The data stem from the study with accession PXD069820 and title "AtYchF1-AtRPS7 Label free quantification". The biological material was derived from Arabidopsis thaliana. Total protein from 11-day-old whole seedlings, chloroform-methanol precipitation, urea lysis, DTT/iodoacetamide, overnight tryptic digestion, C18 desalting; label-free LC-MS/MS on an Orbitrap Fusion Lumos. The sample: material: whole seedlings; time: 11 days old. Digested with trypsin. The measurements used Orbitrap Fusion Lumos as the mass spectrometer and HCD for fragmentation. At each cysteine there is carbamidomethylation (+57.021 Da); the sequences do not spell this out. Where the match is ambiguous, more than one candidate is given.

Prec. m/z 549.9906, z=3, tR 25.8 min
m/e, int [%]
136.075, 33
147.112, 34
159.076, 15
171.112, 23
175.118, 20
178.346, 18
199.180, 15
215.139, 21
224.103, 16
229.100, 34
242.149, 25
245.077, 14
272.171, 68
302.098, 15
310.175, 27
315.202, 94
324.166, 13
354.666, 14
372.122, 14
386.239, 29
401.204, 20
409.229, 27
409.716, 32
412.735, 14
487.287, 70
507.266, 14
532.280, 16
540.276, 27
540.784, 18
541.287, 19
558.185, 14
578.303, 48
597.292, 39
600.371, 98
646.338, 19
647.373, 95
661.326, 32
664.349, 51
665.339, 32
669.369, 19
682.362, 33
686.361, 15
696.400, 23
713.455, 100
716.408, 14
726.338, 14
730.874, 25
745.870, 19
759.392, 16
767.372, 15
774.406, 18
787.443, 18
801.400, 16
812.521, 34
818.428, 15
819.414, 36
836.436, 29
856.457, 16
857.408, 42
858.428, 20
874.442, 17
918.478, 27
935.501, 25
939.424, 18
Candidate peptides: none found